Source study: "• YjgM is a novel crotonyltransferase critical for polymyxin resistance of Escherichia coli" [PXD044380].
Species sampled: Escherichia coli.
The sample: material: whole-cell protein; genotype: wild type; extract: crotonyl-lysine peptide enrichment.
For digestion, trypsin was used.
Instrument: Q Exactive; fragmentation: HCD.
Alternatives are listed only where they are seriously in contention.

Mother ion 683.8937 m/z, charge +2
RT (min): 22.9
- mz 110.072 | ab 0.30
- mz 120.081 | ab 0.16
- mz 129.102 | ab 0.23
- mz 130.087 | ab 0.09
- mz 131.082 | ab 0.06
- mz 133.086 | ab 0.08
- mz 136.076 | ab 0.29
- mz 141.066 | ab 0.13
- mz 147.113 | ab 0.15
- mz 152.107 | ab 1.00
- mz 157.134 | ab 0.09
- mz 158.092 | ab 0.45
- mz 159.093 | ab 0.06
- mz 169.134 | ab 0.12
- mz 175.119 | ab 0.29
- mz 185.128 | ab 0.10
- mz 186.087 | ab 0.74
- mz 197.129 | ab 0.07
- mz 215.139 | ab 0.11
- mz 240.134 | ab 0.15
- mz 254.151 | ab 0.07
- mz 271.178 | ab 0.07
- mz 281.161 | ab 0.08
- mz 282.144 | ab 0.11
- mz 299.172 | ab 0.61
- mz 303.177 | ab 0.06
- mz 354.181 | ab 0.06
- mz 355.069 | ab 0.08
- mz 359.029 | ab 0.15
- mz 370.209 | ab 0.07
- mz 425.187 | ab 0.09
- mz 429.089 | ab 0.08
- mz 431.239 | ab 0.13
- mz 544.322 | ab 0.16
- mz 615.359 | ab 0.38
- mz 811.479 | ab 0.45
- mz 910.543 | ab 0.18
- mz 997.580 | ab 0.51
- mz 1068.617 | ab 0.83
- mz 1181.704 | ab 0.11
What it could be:
1) NAIASVK[+68.0262]AINAAR: very high, 99%
Mods: crotonylation on K7; Molecular formula: C59H103N19O18; Matched intensity: 60%; Backbone bonds with an ion: 9 of 12; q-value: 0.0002; Source protein: L-serine dehydratase 1 (sdaA, P16095); Neutral mass: 1365.773 Da; Order not fixed by the main ion series: N1-A2, N10-A12
Ion assignments: 1068.617 (y10) | 186.087 (b2) | 299.172 (b3) | 997.580 (y9) | 811.479 (y7) | 158.092 (a2) | 615.359 (y6) | 175.119 (y1) | 910.543 (y8) | 544.322 (y5) | 431.239 (y4) | 282.144 (b3-NH3) | 1181.704 (y11) | 185.128 (internal AI) | 157.134 (internal AI-CO) | 281.161 (b3-H2O) | 370.209 (b4) | 271.178 (a3)